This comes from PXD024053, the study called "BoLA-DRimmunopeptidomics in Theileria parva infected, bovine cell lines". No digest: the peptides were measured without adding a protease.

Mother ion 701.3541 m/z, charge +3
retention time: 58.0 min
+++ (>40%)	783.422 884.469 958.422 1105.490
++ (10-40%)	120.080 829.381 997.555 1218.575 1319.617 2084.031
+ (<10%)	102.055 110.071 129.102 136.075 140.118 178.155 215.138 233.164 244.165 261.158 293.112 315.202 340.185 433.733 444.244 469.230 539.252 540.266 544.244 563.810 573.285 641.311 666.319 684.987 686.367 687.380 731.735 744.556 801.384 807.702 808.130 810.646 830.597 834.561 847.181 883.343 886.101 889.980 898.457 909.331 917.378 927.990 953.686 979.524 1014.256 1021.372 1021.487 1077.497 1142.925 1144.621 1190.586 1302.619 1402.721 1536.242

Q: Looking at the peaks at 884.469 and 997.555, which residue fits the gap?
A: The distance between the peaks is 113.086, which fits the residue mass of leucine or isoleucine (L/I), 113.084.

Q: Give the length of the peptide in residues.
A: 18 residues.

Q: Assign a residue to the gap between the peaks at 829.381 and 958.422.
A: Peak-to-peak difference 129.041; matches glutamate (E), residue mass 129.043.

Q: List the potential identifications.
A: GPRPEEYEFLTPIEEAPK
Chance of being right: 99%

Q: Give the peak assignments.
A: 102.055 is Imm-E, 120.080 is Imm-F, 129.102 is y1-H2O, 136.075 is Imm-Y, 215.138 is internal LT, 233.164 is internal FL-CO, 244.165 is y2, 261.158 is internal FL, 293.112 is internal EY, 315.202 is y3, 340.185 is internal PIE, 433.733 is y8-H2O 2+, 444.244 is y4, 469.230 is internal PIEE, 540.266 is internal PIEEA, 544.244 is b9-H2O 2+, 563.810 is y10-H2O 2+, 573.285 is y5, 666.319 is b6, 686.367 is y6, 783.422 is y7, 801.384 is a7, 829.381 is b7, 884.469 is y8, 958.422 is b8, 997.555 is y9, 1077.497 is a9, 1105.490 is b9, 1144.621 is y10, 1190.586 is a10, 1218.575 is b10, 1319.617 is b11

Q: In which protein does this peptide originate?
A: Rho GDP-dissociation inhibitor 2 (ARHGDIB, Q9TU03), residues 146 to 163.

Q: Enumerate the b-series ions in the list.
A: b6, b7, b8, b9, b10 and b11.

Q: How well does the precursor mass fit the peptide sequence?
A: Against the calculated m/z of 701.3529, the error is +1.8 ppm.

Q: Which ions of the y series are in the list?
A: y2, y3, y4, y5, y6, y7, y8, y9 and y10.